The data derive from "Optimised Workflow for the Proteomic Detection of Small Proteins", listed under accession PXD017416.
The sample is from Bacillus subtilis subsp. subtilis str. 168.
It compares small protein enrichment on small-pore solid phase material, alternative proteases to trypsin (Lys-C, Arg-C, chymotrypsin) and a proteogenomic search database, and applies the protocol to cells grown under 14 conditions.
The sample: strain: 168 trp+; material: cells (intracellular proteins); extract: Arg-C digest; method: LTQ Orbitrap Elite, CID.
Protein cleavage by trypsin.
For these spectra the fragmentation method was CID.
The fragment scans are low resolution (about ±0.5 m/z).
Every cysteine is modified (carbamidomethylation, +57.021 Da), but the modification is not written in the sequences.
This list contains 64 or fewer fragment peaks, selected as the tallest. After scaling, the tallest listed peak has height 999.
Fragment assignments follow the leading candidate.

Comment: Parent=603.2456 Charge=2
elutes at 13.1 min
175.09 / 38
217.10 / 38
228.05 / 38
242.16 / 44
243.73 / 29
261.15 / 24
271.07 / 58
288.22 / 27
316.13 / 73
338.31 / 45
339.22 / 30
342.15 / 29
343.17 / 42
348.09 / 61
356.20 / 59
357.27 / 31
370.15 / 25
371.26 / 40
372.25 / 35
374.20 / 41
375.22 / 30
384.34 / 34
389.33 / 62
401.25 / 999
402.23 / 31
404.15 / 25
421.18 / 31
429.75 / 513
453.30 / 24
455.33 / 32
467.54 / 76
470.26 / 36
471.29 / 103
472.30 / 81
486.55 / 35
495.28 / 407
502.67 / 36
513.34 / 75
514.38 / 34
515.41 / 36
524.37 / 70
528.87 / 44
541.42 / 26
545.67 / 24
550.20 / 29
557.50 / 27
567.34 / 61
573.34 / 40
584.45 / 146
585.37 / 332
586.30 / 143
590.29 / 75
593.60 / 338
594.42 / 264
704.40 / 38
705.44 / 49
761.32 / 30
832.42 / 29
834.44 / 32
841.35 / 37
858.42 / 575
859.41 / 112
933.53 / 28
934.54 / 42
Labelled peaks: 175.09 = y1 +R | 404.15 = y3 +ND | 590.29 = y5 +GE | 704.40 = y6 +N | 761.32 = y7 +G | 858.42 = y8 +P | 429.75 = y8++ | 495.28 = y9++ +M | 217.10 = b2 +TD | 348.09 = b3 +M | 573.34 = y5-NH3 | 841.35 = y8-NH3 | 859.41 = y8 isotope
Top candidate: TDMPGNGENDR 99%
Mods: none; Chemical formula: C45H72N16O21S; Matched intensity: 33%; Cleavages seen: 7 of 10; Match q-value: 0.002; Species: Bacillus subtilis; Precursor neutral mass: 1204.477 Da; Termini: one end was not made by the enzyme; Order taken from the database: T1-D2, G7-E8, N9-D10